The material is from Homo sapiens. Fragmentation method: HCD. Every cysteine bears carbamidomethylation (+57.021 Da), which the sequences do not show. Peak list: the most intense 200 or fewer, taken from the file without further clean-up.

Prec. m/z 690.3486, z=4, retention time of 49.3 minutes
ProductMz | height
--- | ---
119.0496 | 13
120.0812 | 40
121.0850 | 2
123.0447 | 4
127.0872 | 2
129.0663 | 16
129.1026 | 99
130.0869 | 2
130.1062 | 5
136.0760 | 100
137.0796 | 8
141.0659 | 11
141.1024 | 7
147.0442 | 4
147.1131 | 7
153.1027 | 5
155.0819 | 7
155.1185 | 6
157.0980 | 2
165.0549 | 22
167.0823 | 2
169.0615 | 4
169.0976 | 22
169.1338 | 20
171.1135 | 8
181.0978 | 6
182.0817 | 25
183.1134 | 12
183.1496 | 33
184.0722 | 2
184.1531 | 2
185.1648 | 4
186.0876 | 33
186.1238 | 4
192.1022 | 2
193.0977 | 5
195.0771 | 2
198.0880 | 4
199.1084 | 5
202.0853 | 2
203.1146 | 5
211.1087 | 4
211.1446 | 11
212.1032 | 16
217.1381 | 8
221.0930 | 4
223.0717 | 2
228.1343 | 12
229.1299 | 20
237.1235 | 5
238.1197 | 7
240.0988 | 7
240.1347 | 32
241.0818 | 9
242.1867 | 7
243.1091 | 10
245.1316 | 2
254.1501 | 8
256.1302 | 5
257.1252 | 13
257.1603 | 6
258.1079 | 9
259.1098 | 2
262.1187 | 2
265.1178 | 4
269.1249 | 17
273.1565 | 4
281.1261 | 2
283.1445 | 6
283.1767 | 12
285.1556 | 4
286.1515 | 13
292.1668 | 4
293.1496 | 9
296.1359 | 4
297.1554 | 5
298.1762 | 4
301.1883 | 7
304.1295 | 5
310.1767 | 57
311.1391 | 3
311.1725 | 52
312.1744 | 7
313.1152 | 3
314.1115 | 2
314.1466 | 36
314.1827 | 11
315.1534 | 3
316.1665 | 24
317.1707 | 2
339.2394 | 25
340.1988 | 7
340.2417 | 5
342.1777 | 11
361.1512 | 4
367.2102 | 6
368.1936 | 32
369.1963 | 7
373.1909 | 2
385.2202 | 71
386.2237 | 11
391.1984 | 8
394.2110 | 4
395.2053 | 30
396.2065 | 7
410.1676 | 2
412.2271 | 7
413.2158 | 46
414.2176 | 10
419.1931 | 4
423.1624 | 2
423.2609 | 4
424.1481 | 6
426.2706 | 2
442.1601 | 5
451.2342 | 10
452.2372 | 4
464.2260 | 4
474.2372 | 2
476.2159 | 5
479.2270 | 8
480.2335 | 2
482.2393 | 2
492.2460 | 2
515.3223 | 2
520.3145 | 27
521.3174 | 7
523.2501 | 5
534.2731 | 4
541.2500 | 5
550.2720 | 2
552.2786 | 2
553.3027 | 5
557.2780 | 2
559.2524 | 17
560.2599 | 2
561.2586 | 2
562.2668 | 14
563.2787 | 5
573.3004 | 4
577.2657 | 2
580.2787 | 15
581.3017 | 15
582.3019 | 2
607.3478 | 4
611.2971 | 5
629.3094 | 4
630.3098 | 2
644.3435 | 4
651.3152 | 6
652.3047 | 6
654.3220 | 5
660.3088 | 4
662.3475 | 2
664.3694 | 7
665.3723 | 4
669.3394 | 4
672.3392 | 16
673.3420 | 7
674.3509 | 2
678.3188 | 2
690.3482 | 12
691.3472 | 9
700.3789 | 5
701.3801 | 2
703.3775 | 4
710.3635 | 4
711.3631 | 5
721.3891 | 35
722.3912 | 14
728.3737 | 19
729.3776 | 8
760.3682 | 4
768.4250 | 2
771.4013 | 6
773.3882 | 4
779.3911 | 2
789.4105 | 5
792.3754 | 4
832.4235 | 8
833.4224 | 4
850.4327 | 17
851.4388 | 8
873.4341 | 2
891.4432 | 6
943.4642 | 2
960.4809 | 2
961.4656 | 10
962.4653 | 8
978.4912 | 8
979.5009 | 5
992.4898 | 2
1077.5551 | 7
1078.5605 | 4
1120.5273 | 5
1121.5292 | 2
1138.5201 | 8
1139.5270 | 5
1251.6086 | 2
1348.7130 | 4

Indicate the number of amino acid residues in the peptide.
28 residues.

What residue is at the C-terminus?
The residue is tyrosine (Y).

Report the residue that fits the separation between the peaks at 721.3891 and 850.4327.
The spacing of 129.0436 matches glutamate (E), whose residue mass is 129.0426.

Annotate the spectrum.
182.08 y1, 310.18 y2, 423.26 y3, 520.31 y4, 607.35 y5, 664.37 y6, 721.39 y7, 850.43 y8, 978.49 y9, 1077.56 y10, 1348.71 y13, 129.07 b2, 186.09 b3, 257.13 b4, 314.15 b5, 413.22 b6, 581.30 b8, 728.37 b9, 891.44 b10, 992.49 b11, 292.17 y2-H2O, 293.15 y2-NH3, 703.38 y7-H2O, 832.42 y8-H2O, 960.48 y9-H2O, 961.47 y9-NH3, 296.14 b5-H2O, 395.21 b6-H2O, 710.36 b9-H2O, 873.43 b10-H2O, 229.13 a4, 286.15 a5, 385.22 a6, 700.38 a9, 690.35 precursor⁴⁺, 228.13 AGV internal, 238.12 PTG-H2O internal, 243.11 GGAG internal, 254.15 GVP internal, 256.13 PTG internal, 285.16 GAGV internal, 298.18 SPI internal, 316.17 PAF internal, 339.24 PIK internal, 419.19 PTGY internal, 426.27 SPIK internal, 476.22 PTGYG internal, 479.23 PAFY internal, 577.27 PTGYGT internal, 580.28 PAFYT internal, 120.08 Imm-F, 136.08 Imm-Y, 121.09 Imm-F 13C, 137.08 Imm-Y 13C, 315.15 b5 13C, 317.17 PAF internal 13C, 340.24 PIK internal 13C, 386.22 a6 13C, 396.21 b6-H2O 13C, 414.22 b6 13C, 480.23 PAFY internal 13C, 521.32 y4 13C, 582.30 b8 13C, 665.37 y6 13C, 701.38 a9 13C, 722.39 y7 13C, 729.38 b9 13C, 833.42 y8-H2O 13C, 851.44 y8 13C, 962.47 y9-NH3 13C, 979.50 y9 13C, 1078.56 y10 13C

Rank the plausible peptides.
AGGAGVPAFYTPTGYGTLVQEGGSPIKY - 99%

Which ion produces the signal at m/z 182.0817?
That's y1 at m/z 182.0817, in other words the last residue (Y), charge 1+.

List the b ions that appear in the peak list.
b2, b3, b4, b5, b6, b8, b9, b10 and b11.